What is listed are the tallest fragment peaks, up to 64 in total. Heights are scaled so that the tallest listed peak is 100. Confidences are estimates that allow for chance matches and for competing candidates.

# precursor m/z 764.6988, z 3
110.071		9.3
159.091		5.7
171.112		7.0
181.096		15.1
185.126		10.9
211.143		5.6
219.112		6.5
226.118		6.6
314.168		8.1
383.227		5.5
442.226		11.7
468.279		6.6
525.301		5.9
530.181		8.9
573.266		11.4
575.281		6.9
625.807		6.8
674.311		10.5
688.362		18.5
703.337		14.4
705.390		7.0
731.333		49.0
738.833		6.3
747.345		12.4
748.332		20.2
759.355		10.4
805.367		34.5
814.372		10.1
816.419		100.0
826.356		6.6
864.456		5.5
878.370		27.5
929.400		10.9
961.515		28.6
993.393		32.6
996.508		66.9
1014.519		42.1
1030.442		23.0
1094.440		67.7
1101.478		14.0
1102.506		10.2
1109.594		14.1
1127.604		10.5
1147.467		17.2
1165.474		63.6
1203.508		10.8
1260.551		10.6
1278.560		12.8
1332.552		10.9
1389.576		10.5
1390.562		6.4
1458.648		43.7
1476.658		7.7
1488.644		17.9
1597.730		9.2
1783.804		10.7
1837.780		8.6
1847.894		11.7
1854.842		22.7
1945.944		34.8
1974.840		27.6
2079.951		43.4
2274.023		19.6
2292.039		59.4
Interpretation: IPSAVGYQPTLATDM(ox)GTMQER(+10) - very high, 99%
Elemental formula: C90[13C]6H156N22[15N]4O34S2; Mass error: -2.4 ppm; Share of listed intensity explained: 60%; Taxon: Homo sapiens; Observed mass: 2291.075 Da; Residues the ladder does not order: I1-P2, S3-V5, P9-T10
Explained peaks:
110.071		9.3 (?)
159.091		5.7 (?)
171.112		7.0 (AV internal)
181.096		15.1 (?)
185.126		10.9 (y1)
211.143		5.6 (b2)
219.112		6.5 (?)
226.118		6.6 (QP internal)
314.168		8.1 (y2)
383.227		5.5 (PTLA internal)
442.226		11.7 (y3)
468.279		6.6 (b5)
525.301		5.9 (b6)
530.181		8.9 (?)
573.266		11.4 (y4)
575.281		6.9 (PSAVGY internal)
625.807		6.8 (?)
674.311		10.5 (y5)
688.362		18.5 (b7)
703.337		14.4 (?)
705.390		7.0 (?)
731.333		49.0 (y6)
738.833		6.3 (y13 2+)
747.345		12.4 (?)
748.332		20.2 (?)
759.355		10.4 (?)
805.367		34.5 (?)
814.372		10.1 (y7-CH4SO)
816.419		100.0 (b8)
826.356		6.6 (?)
864.456		5.5 (?)
878.370		27.5 (y7)
929.400		10.9 (y8-CH4SO)
961.515		28.6 (?)
993.393		32.6 (y8)
996.508		66.9 (b10-H2O)
1014.519		42.1 (b10)
1030.442		23.0 (y9-CH4SO)
1094.440		67.7 (y9)
1101.478		14.0 (y10-CH4SO)
1102.506		10.2 (?)
1109.594		14.1 (b11-H2O)
1127.604		10.5 (b11)
1147.467		17.2 (y10-H2O)
1165.474		63.6 (y10)
1203.508		10.8 (?)
1260.551		10.6 (y11-H2O)
1278.560		12.8 (y11)
1332.552		10.9 (?)
1389.576		10.5 (?)
1390.562		6.4 (?)
1458.648		43.7 (y13-H2O)
1476.658		7.7 (y13)
1488.644		17.9 (?)
1597.730		9.2 (?)
1783.804		10.7 (?)
1837.780		8.6 (?)
1847.894		11.7 (?)
1854.842		22.7 (?)
1945.944		34.8 (?)
1974.840		27.6 (?)
2079.951		43.4 (?)
2274.023		19.6 (?)
2292.039		59.4 (?)

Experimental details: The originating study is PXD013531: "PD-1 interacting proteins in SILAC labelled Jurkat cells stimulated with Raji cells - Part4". Source organism: Homo sapiens. Sample details: strain: Jurkat T cells with heavy-labelled Raji B cells; material: PD-1-OST affinity-purified complexes from cell lysate; extract: Strep-Tactin affinity purification. enzyme=trypsin. Note that the instrument was Orbitrap Fusion Lumos. The software merged each recognised isotope cluster into one peak at charge 1.